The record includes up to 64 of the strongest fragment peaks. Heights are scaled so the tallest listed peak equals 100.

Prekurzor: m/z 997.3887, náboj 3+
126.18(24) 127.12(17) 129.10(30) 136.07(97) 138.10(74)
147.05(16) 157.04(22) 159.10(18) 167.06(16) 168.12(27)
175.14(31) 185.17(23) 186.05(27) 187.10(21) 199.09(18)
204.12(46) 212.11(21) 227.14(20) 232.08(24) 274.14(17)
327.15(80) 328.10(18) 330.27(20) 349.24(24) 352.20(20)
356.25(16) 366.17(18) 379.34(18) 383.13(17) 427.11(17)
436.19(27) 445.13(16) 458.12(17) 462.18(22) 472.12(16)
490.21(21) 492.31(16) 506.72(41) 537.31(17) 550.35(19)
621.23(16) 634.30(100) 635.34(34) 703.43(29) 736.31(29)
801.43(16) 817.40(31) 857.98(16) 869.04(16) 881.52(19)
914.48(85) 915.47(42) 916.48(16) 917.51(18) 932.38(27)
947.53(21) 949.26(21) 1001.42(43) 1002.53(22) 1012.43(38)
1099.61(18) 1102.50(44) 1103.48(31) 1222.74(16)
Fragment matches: no ion series assigned
Interpretation: none found
Measured neutral mass: 2989.144 Da

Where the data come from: The biological material was derived from Mus musculus. Analysis was carried out on Orbitrap Fusion Lumos. Fragment m/z values are accurate only to about 0.5.